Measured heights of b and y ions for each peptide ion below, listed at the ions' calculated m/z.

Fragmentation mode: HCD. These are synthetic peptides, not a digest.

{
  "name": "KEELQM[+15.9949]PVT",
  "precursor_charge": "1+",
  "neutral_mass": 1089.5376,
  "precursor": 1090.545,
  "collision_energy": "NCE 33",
  "mass_to_charge": [775.3655, 628.3301, 316.1867, 971.4866, 463.2221, 500.2715, 387.1874, 258.1448, 872.4182, 591.2807, 219.1339],
  "intensity": [100, 79, 64, 45, 35, 31, 25, 14, 12, 9, 5],
  "ann": ["b6", "b5", "y3", "b8", "y4", "b4", "b3", "b2", "b7", "y5", "y2"]
}

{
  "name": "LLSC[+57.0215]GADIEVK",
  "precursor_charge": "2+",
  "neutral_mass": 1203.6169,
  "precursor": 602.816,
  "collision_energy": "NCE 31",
  "mass_to_charge": [978.4561, 731.3934, 227.1754, 891.4241, 488.3079, 246.1812, 147.1128, 446.2157, 314.2074, 1091.5402, 375.2238, 674.3719, 546.2737, 489.7317, 717.3236, 959.4503, 474.2381],
  "intensity": [100, 47, 41, 30, 15, 14, 10, 10, 9, 9, 8, 6, 6, 4, 2, 1, 1],
  "ann": ["y9", "y7", "b2", "y8", "y4", "y2", "y1", "y8(2+)", "b3", "y10", "y3", "y6", "y10(2+)", "y9(2+)", "b7", "b9", "b4"]
}

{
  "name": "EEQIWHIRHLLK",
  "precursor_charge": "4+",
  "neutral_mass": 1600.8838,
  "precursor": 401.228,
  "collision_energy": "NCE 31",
  "mass_to_charge": [458.7956, 551.8353, 147.1128, 390.2661, 368.2259, 260.1969, 779.5250, 306.1995, 666.4410, 405.9206, 608.3773, 333.7241, 373.2809, 510.3398, 916.5839, 255.6736, 187.1441, 448.2387, 387.1510, 672.4066, 260.5132, 259.0925],
  "intensity": [100, 68, 47, 28, 24, 22, 12, 12, 9, 9, 6, 5, 4, 4, 3, 3, 2, 2, 1, 1, 1, 1],
  "ann": ["y7(2+)", "y8(2+)", "y1", "y6(2+)", "y8(3+)", "y2", "y6", "y7(3+)", "y5", "y9(3+)", "y9(2+)", "y5(2+)", "y3", "y4", "y7", "y4(2+)", "y3(2+)", "b10(3+)", "b3", "y10(2+)", "y6(3+)", "b2"]
}

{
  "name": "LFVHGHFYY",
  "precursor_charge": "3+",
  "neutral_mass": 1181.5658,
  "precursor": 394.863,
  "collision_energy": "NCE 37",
  "mass_to_charge": [182.0812, 691.3674, 554.3085, 261.1598, 345.1445, 497.2871, 315.1396, 346.1874, 823.3522, 629.2719, 360.2282, 686.2933],
  "intensity": [100, 33, 31, 26, 16, 15, 12, 6, 5, 4, 3, 3],
  "ann": ["y1", "b6", "b5", "b2", "y2", "b4", "y4(2+)", "b6(2+)", "y6", "y4", "b3", "y5"]
}

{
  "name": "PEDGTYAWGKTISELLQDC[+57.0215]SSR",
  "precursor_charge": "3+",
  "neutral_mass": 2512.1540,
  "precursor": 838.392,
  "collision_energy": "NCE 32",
  "mass_to_charge": [752.2992, 1194.5419, 865.3832, 978.4673, 227.1026, 624.2406, 509.2137, 342.1296, 734.2991, 1408.6737, 1307.6260, 1107.5099, 1144.0366, 920.3785, 500.1987, 175.1190, 890.4384, 603.7749, 797.3987, 663.2620, 1086.5232, 399.1510, 1208.5579, 925.9569, 1007.4886, 1593.7900, 768.3542, 262.1510, 349.1830, 660.3170, 977.4000, 1536.7687, 1105.4949, 824.8963, 881.4384, 703.8329],
  "intensity": [100, 74, 74, 49, 49, 48, 47, 41, 33, 31, 27, 26, 22, 17, 15, 15, 14, 13, 13, 12, 12, 11, 11, 10, 9, 9, 9, 8, 8, 8, 7, 7, 6, 6, 5, 5],
  "ann": ["y6", "y10", "y7", "y8", "b2", "y5", "y4", "b3", "b7", "y12", "y11", "y9", "y20(2+)", "b8", "b5", "y1", "y15(2+)", "b11(2+)", "y14(2+)", "b6", "y19(2+)", "b4", "y21(2+)", "y16(2+)", "y17(2+)", "y14", "b14(2+)", "y2", "y3", "b12(2+)", "b9", "y13", "b10", "b15(2+)", "b16(2+)", "b13(2+)"]
}

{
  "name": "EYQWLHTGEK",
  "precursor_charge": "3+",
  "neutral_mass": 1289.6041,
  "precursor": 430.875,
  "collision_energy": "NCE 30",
  "mass_to_charge": [571.2834, 434.2245, 147.1128, 684.3675, 286.1454, 342.6874, 435.7271, 333.1768, 870.4468, 276.1554],
  "intensity": [100, 76, 52, 49, 49, 45, 43, 26, 9, 3],
  "ann": ["y5", "y4", "y1", "y6", "y5(2+)", "y6(2+)", "y7(2+)", "y3", "y7", "y2"]
}

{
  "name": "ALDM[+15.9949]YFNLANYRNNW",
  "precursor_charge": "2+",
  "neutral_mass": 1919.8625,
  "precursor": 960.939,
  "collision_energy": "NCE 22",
  "mass_to_charge": [937.4275, 866.3904, 589.2841, 1164.5544, 752.3475, 1311.6229, 984.4495, 858.8936, 610.2542, 1050.5116, 757.3225, 447.1908, 871.3655, 1055.4867, 868.8779, 300.1554, 1474.6863, 319.1401, 433.1830, 1332.5929, 811.3644, 1488.6940, 1169.5295, 185.1284, 801.8721, 1602.7369, 205.0972, 925.4200, 744.8506, 1736.7485, 737.8467, 1621.7217, 656.3151],
  "intensity": [100, 76, 62, 48, 47, 38, 38, 36, 31, 31, 30, 26, 21, 19, 16, 15, 15, 14, 14, 13, 11, 11, 9, 5, 5, 5, 4, 3, 3, 2, 2, 1, 1],
  "ann": ["y7", "y6", "y4", "y9", "y5", "y10", "b8", "b14(2+)", "b5", "y8", "b6", "b4", "b7", "b9", "y13(2+)", "b3", "y11", "y2", "y3", "b11", "y12(2+)", "b12", "b10", "b2", "b13(2+)", "b13", "y1", "y14(2+)", "b12(2+)", "y13", "y11(2+)", "y12", "y10(2+)"]
}

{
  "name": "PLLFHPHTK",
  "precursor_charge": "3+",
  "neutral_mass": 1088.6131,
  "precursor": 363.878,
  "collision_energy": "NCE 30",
  "mass_to_charge": [482.2722, 211.1441, 324.2282, 385.2194, 241.6397, 248.1605, 383.7034, 766.3995, 147.1128, 310.1692, 619.3311, 440.2454, 471.2966, 496.7874, 608.3555, 879.4835, 304.6814],
  "intensity": [100, 50, 40, 35, 32, 22, 20, 20, 17, 16, 13, 13, 9, 8, 6, 5, 3],
  "ann": ["y4", "b2", "b3", "y3", "y4(2+)", "y2", "y6(2+)", "y6", "y1", "y5(2+)", "y5", "y7(2+)", "b4", "y8(2+)", "b5", "y7", "b5(2+)"]
}

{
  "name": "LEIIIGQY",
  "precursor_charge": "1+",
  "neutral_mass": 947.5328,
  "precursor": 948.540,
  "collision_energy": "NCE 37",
  "mass_to_charge": [243.1339, 356.2180, 469.3021, 182.0812, 310.1397, 367.1612, 480.2453],
  "intensity": [100, 50, 5, 2, 2, 1, 1],
  "ann": ["b2", "b3", "b4", "y1", "y2", "y3", "y4"]
}

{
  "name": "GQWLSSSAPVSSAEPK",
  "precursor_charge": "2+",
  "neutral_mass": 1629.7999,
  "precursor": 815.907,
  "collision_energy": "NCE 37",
  "mass_to_charge": [186.0873, 244.1656, 372.1666, 814.4305, 1146.5637, 618.3093, 1059.5317, 972.4996, 531.2773, 885.4677, 1259.6478, 572.2827, 444.2453, 147.1128, 485.2507, 373.2082, 746.3468],
  "intensity": [100, 79, 54, 52, 51, 28, 21, 19, 17, 13, 11, 10, 10, 8, 5, 5, 4],
  "ann": ["b2", "y2", "b3", "y8", "y12", "y6", "y11", "y10", "y5", "y9", "y13", "b5", "y4", "y1", "b4", "y3", "b7"]
}

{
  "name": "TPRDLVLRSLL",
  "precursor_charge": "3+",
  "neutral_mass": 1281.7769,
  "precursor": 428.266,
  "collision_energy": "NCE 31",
  "mass_to_charge": [601.4032, 591.3719, 583.3198, 470.2358, 488.3191, 519.8063, 700.4716, 132.1019, 476.2903, 235.6215, 682.3882, 576.3484, 542.8455, 292.1635, 813.5557, 928.5826, 795.4723, 245.1860],
  "intensity": [100, 56, 55, 34, 28, 24, 19, 18, 16, 13, 11, 8, 7, 4, 3, 2, 2, 2],
  "ann": ["y5", "y10(2+)", "b5", "b4", "y4", "b9(2+)", "y6", "y1", "b8(2+)", "b4(2+)", "b6", "b10(2+)", "y9(2+)", "b5(2+)", "y7", "y8", "b7", "y2"]
}

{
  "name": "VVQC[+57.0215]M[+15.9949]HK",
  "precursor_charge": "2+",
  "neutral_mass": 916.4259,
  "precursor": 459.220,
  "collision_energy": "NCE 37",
  "mass_to_charge": [147.1128, 284.1717, 199.1441, 591.2378, 719.2963, 431.2071],
  "intensity": [100, 35, 22, 22, 17, 6],
  "ann": ["y1", "y2", "b2", "y4", "y5", "y3"]
}

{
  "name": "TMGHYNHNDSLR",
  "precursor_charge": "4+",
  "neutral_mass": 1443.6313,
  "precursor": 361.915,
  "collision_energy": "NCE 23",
  "mass_to_charge": [448.5352, 404.8550, 606.7789, 385.8478, 509.7387, 490.2620, 604.3049, 375.2350, 578.2681, 288.2030, 371.1855, 175.1190, 428.2070, 427.1758, 214.0916],
  "intensity": [100, 60, 28, 26, 24, 17, 16, 14, 8, 8, 8, 8, 5, 4, 3],
  "ann": ["y11(3+)", "y10(3+)", "y10(2+)", "y9(3+)", "y8(2+)", "y4", "y5", "y3", "y9(2+)", "y2", "y6(2+)", "y1", "y7(2+)", "b4", "b4(2+)"]
}

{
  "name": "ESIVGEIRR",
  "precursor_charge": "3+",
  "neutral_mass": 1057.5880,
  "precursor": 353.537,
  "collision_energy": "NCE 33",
  "mass_to_charge": [365.2219, 315.6877, 175.1190, 222.6557, 421.7640, 630.3682, 573.3467, 465.2800, 729.4366, 444.3041, 287.1770, 331.2201, 217.0819, 166.1137],
  "intensity": [100, 78, 33, 26, 14, 14, 9, 8, 5, 4, 3, 2, 2, 1],
  "ann": ["y6(2+)", "y5(2+)", "y1", "y3(2+)", "y7(2+)", "y5", "y4", "y8(2+)", "y6", "y3", "y4(2+)", "y2", "b2", "y2(2+)"]
}